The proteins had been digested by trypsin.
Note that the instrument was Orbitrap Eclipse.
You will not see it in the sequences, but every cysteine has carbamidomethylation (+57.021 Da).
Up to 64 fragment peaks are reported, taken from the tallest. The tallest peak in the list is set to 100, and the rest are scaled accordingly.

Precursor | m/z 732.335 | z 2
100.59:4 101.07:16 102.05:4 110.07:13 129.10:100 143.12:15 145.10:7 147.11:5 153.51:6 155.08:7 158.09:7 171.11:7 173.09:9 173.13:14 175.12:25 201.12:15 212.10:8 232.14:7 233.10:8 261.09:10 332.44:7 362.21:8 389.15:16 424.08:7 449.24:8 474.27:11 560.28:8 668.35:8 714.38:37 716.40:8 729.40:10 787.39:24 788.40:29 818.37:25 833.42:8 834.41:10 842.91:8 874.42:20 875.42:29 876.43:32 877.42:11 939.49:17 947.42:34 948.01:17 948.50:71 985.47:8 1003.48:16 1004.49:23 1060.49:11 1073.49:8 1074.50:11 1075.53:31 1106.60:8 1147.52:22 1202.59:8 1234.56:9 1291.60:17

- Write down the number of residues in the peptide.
  14 residues.

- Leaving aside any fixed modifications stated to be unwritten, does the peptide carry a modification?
  No, nothing to report.

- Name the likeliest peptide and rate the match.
  ATGSSLENDDEGLR
Assignment confidence: almost certain

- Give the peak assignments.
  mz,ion
175.12,y(1)+
474.27,y(4)+
818.37,y(7)+
947.42,y(8)+
1060.49,y(9)+
1147.52,y(10)+
1234.56,y(11)+
173.09,b(2)+
158.09,y(1)-NH3+
155.08,b(2)-H2O+
212.10,b(3)-H2O+
145.10,a(2)+
102.05,immonium E

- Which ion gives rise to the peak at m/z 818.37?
  At m/z 818.37: y(7)+, corresponding to the last 7 residues (NDDEGLR), charge 1+.

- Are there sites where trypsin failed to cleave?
  No missed cleavages.

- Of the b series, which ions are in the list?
  b2.